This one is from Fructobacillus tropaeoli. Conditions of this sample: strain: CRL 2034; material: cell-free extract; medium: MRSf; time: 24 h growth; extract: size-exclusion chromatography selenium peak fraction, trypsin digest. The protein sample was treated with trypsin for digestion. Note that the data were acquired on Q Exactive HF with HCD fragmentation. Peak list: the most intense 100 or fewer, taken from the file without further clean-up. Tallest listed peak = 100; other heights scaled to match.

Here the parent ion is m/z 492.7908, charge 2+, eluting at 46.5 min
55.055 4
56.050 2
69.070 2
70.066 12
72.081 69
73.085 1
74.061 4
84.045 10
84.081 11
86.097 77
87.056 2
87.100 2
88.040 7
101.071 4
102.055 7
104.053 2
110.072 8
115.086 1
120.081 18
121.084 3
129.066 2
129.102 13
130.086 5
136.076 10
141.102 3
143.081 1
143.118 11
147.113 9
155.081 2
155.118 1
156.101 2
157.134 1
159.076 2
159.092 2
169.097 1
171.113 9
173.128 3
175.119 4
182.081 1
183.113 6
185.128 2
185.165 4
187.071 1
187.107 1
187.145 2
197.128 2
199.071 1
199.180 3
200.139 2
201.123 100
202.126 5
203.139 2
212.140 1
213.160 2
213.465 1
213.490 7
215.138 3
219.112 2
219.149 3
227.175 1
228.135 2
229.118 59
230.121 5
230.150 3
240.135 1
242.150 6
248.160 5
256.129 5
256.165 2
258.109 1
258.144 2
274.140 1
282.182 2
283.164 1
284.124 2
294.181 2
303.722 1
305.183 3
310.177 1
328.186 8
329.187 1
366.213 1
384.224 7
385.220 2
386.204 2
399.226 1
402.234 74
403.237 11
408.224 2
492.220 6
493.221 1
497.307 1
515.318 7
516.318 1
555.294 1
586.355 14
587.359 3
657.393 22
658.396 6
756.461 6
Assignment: DLVAALPGTK
Probability: 0.99
Chemical formula: C44H77N11O14
Calculated monoisotopic mass: 983.5651 Da
Precursor mass error: +1.9 ppm
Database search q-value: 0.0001
Measured neutral mass: 983.567 Da
Residues the ladder does not order: D1-L2
Annotated peaks: {"70.066": "immonium P", "72.081": "immonium V", "73.085": "immonium V 13C", "74.061": "immonium T", "84.081": "immonium K-NH3", "86.097": "immonium L/I", "87.100": "immonium L/I 13C", "88.040": "a1", "115.086": "int(AA-CO)", "129.102": "y1-H2O", "130.086": "y1-NH3", "143.081": "int(AA)", "143.118": "int(VA-CO)", "147.113": "y1", "155.081": "int(PG)", "157.134": "int(AL-CO)", "159.076": "int(GT)", "171.113": "int(VA)", "185.128": "int(AL)", "185.165": "int(LV-CO)", "201.123": "a2", "202.126": "a2 13C", "213.160": "int(LV)", "229.118": "b2", "230.121": "b2 13C", "230.150": "y2-H2O", "242.150": "int(VAA)", "248.160": "y2", "256.129": "int(PGT)", "256.165": "int(AAL)", "282.182": "int(ALP)", "305.183": "y3", "310.177": "b3-H2O", "328.186": "b3", "329.187": "b3 13C", "384.224": "y4-H2O", "399.226": "b4", "402.234": "y4", "403.237": "y4 13C", "497.307": "y5-H2O", "515.318": "y5", "516.318": "y5 13C", "586.355": "y6", "587.359": "y6 13C", "657.393": "y7", "658.396": "y7 13C", "756.461": "y8"}